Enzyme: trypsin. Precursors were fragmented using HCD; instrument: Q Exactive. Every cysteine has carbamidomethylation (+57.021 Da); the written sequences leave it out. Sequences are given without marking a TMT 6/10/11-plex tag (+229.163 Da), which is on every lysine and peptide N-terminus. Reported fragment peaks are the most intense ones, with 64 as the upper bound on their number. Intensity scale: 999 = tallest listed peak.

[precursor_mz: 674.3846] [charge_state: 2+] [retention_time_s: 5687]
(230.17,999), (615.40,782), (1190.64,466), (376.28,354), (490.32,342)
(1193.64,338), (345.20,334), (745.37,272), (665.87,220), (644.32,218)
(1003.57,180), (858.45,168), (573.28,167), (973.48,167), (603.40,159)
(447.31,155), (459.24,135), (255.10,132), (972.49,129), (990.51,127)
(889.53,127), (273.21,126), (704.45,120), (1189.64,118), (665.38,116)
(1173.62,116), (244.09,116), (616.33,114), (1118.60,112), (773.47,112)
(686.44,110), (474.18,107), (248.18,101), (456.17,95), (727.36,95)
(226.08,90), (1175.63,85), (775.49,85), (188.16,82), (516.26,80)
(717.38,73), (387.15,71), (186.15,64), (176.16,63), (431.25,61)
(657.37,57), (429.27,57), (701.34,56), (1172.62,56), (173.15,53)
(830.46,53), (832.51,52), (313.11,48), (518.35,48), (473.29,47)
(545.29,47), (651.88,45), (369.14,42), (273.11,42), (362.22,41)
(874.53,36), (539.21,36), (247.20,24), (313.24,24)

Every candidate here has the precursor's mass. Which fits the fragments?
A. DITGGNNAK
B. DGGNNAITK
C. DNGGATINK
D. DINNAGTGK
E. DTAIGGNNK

C: DNGGATINK. Looking at matched b and y ions, we get 5 for A, 8 for B, 16 for C, 4 for D and 6 for E.

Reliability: 0.99
Fragment ions:
230.17  tag ion
345.20  b1
376.28  y1
431.25  a2
459.24  b2
473.29  y2-NH3
490.32  y2
516.26  b3
545.29  a4
573.28  b4
603.40  y3
616.33  a5
644.32  b5
665.38  prec-H2O²⁺
665.87  prec-NH3²⁺
686.44  y4-H2O
704.45  y4
717.38  a6
727.36  b6-H2O
745.37  b6
775.49  y5
830.46  a7
832.51  y6
858.45  b7
889.53  y7
972.49  b8
1003.57  y8